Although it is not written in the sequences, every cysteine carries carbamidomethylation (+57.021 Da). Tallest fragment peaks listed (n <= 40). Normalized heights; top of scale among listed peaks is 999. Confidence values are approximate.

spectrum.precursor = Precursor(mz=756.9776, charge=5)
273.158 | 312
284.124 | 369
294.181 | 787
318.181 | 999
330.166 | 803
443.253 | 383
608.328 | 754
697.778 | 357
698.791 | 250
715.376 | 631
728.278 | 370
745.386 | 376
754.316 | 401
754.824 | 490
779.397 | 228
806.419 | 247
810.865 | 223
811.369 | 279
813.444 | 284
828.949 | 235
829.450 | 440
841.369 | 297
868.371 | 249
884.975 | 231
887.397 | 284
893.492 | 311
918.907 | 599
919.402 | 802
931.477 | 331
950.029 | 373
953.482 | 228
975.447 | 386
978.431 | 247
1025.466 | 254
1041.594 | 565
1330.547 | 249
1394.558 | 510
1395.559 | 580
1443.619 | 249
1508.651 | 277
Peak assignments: 608.33 y_5, 745.39 y_6, 931.48 y_7, 779.40 y_14^2+, 806.42 b_8, 953.48 b_9
Peptide call: GIAHQVEAFEAATANLPGEVSMANSAAVLWHPQAHR
Confidence: 60%

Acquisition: Material from Cupriavidus metallidurans CH34 was analysed. The sample: medium: Tris-buffered mineral salt medium with sodium gluconate. The peptides come from proteins digested with trypsin. Which instrument and fragmentation? Orbitrap Exploris 480 and HCD.